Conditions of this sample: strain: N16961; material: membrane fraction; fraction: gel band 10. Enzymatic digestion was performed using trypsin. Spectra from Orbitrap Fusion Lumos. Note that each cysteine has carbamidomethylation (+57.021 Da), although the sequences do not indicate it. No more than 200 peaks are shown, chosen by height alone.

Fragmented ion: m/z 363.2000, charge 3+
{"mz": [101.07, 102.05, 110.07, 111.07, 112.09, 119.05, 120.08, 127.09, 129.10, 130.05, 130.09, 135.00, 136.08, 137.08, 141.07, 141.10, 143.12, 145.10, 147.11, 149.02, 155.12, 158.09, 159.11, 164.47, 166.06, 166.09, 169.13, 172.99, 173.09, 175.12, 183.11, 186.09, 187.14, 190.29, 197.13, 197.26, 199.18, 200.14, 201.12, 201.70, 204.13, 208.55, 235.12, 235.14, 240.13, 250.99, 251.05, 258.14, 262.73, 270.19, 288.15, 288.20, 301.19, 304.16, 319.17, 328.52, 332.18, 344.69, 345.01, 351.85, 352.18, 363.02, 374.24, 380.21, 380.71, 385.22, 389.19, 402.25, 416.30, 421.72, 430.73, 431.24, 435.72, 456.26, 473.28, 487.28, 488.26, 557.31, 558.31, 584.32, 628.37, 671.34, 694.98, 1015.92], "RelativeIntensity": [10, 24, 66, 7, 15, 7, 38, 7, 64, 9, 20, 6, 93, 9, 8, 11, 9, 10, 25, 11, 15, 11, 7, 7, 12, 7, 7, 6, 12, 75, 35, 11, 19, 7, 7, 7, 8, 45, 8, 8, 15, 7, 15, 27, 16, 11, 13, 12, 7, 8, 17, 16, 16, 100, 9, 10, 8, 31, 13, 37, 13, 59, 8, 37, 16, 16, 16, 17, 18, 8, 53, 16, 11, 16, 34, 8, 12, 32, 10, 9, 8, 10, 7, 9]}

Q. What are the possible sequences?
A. NLTAIRDER (confidence 99%)

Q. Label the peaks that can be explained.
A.
- 304.16: y2
- 175.12: y1
- 430.73: y7 2+
- 200.14: a2
- 380.21: y6 2+
- 344.69: y5 2+
- 102.05: immonium E
- 288.15: y4 2+
- 301.19: a3
- 431.24: y7 2+ M+1
- 380.71: y6 2+ M+1
- 385.22: int(IRD)
- 456.26: int(AIRD)
- 112.09: immonium R-NH3
- 158.09: y1-NH3
- 487.28: y8 2+
- 421.72: y7-H2O 2+

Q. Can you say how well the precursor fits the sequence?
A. The calculated value is m/z 363.2000, and the resulting error is 0.0 ppm.

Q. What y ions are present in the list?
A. y1, y2, y4, y5, y6, y7 and y8.

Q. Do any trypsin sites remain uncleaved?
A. Yes, 1: after R6.

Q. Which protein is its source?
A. Cytochrome c biogenesis ATP-binding export protein CcmA (ccmA, Q9KQE3), residues 6 to 14.